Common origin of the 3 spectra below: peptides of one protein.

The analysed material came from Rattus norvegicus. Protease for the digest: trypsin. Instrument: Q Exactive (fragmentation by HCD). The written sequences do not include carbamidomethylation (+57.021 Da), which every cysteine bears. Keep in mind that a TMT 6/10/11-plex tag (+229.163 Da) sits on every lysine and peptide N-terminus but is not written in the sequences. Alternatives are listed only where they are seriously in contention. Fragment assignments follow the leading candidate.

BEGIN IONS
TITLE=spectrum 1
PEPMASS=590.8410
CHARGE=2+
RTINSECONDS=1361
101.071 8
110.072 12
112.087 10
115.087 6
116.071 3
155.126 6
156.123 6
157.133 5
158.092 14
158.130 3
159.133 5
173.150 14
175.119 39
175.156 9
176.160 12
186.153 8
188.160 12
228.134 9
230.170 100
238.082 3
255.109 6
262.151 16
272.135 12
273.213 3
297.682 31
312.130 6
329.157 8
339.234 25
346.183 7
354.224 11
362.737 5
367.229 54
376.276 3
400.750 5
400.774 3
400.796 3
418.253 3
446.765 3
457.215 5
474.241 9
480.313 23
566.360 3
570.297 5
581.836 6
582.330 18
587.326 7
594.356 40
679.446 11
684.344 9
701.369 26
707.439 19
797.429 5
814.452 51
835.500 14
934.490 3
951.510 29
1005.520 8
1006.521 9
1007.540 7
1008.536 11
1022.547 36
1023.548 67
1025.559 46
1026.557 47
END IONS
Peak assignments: y1 = 175.119, y3 = 346.183, y4 = 474.241, y5 = 587.326, y6 = 701.369, y7 = 814.452, b1 = 367.229, b2 = 480.313, b3 = 594.356, b4 = 707.439, b4²⁺ = 354.224, b5 = 835.500, b5²⁺ = 418.253, b6²⁺ = 446.765, y1-NH3 = 158.092, y2-NH3 = 272.135, y3-NH3 = 329.157, y4-NH3 = 457.215, y5-NH3 = 570.297, y6-NH3 = 684.344, y7-NH3 = 797.429, a1 = 339.234, a3 = 566.360, a4 = 679.446, precursor-H2O²⁺ = 581.836, precursor-NH3²⁺ = 582.330, int(LN) = 228.134, immonium Q = 101.071, immonium H = 110.072, immonium R-NH3 = 112.087, tag ion = 230.170
Peptide call: HLNLQGNR
Confidence in the match: near certain
Lower-ranked matches: none in contention

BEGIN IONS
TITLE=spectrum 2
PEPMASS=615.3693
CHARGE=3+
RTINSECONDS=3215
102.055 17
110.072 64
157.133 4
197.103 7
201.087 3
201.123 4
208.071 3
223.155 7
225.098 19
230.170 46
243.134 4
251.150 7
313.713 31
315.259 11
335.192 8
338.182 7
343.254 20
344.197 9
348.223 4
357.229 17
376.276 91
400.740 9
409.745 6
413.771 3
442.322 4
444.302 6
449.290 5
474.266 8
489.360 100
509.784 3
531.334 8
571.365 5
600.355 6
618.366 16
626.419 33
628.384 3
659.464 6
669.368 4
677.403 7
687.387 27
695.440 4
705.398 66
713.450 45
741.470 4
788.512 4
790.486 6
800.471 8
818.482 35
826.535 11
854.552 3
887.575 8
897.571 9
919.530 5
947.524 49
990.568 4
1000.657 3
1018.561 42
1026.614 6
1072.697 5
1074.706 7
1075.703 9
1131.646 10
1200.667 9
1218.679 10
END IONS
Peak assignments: y1 = 376.276, y2 = 489.360, y3 = 626.419, y3²⁺ = 313.713, y4 = 713.450, y4²⁺ = 357.229, y5 = 826.535, y5²⁺ = 413.771, y6 = 897.571, y6²⁺ = 449.290, y7 = 1026.614, b1 = 343.254, b2 = 444.302, b3 = 531.334, b4 = 618.366, b5 = 705.398, b6 = 818.482, b7 = 947.524, b8 = 1018.561, b9 = 1131.646, b10 = 1218.679, y4-H2O = 695.440, y4-H2O²⁺ = 348.223, b4-H2O = 600.355, b5-H2O = 687.387, b6-H2O = 800.471, b10-H2O = 1200.667, b11-H2O²⁺ = 669.368, a1 = 315.259, a5 = 677.403, a6 = 790.486, a7 = 919.530, a8 = 990.568, int(SH-CO) = 197.103, int(EA) = 201.087, int(SI) = 201.123, int(HL-CO) = 223.155, int(SH) = 225.098, int(IE) = 243.134, int(HL) = 251.150, int(LSH) = 338.182, immonium E = 102.055, immonium H = 110.072, tag ion = 230.170
Peptide call: LTSSSIEALSHLK
Confidence in the match: near certain
Lower-ranked matches: none in contention

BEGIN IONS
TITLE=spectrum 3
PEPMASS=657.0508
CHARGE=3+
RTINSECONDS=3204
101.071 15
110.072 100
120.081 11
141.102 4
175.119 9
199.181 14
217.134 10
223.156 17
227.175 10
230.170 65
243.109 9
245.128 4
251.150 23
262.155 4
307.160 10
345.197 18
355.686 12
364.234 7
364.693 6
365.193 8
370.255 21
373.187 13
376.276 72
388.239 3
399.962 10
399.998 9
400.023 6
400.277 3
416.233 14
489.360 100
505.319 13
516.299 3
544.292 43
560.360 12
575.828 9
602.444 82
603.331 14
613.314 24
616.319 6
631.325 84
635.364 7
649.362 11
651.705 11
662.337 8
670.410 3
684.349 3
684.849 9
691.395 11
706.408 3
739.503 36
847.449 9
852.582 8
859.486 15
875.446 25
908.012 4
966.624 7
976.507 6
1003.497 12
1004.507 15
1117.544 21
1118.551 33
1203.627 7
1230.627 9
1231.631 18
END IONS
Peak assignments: y1 = 376.276, y2 = 489.360, y3 = 602.444, y4 = 739.503, y4²⁺ = 370.255, y5 = 852.582, y6 = 966.624, b1 = 345.197, b2 = 416.233, b3 = 544.292, b4 = 631.325, b6 = 875.446, b7 = 1003.497, b8 = 1117.544, b9 = 1230.627, b10²⁺ = 684.349, b4-H2O = 613.314, a2 = 388.239, a3 = 516.299, a4 = 603.331, a6 = 847.449, int(LL-CO) = 199.181, int(PF-CO) = 217.134, int(LH-CO) = 223.156, int(LL) = 227.175, int(QN) = 243.109, int(PF) = 245.128, int(LH) = 251.150, int(LHL) = 364.234, int(NLH) = 365.193, int(PFQ) = 373.187, immonium Q = 101.071, immonium H = 110.072, immonium F = 120.081, tag ion = 230.170, b7 iso1 = 1004.507
Peptide call: DAQSPFQNLHLLK
Confidence in the match: near certain
Lower-ranked matches: none in contention

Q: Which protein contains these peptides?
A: CD180 molecule (Cd180, A0ABK0LDN3).

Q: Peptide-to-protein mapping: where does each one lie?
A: DAQSPFQNLHLLK (437-449), HLNLQGNR (474-481), LTSSSIEALSHLK (533-545).

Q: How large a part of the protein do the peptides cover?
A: Covered: 34 of 662 residues = 5%.